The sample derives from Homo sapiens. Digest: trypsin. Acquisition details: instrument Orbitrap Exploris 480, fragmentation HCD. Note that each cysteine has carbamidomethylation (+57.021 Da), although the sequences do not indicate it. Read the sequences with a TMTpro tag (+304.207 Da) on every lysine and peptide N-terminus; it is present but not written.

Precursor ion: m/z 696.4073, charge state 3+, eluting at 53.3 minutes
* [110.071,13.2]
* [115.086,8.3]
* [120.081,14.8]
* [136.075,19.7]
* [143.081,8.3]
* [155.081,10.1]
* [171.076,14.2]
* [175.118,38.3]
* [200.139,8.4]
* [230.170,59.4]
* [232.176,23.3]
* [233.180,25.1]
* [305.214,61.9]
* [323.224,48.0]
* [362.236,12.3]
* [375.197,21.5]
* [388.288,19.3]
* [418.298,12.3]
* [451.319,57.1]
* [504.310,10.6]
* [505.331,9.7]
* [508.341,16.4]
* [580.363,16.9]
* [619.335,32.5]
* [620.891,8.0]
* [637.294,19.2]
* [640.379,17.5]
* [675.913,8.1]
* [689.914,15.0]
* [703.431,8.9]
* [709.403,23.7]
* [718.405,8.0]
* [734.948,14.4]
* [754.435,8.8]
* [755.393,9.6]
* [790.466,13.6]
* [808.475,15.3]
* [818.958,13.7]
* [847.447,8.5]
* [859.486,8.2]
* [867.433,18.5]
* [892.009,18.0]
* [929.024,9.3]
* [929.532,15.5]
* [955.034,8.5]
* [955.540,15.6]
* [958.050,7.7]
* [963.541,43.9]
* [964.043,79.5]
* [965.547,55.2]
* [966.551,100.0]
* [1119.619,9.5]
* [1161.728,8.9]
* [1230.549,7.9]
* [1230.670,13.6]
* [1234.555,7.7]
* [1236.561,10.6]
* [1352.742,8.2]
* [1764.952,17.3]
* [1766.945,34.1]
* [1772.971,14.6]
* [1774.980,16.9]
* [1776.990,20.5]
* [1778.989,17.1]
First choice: GAADVEKVEEK (prob. 99%)
Modifications: only the fixed ones; Formula: C73[13C]21H158N16[15N]6O29; Calculated mass: 2086.2092 Da; Precursor error: -4.4 ppm; Matched intensity: 26%; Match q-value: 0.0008; Order taken from the database: none
Fragment ions:
| m/z | ion |
|---|---|
| 451.319 | y1 |
| 580.363 | y2 |
| 709.403 | y3 |
| 808.475 | y4 |
| 620.891 | y5^2+ |
| 734.948 | y7^2+ |
| 362.236 | b1 |
| 504.310 | b3 |
| 619.335 | b4 |
| 718.405 | b5 |
| 847.447 | b6 |
| 640.379 | b7^2+ |
| 689.914 | b8^2+ |
| 754.435 | b9^2+ |
| 818.958 | b10^2+ |
| 790.466 | y4-18 |
| 305.214 | tag ion |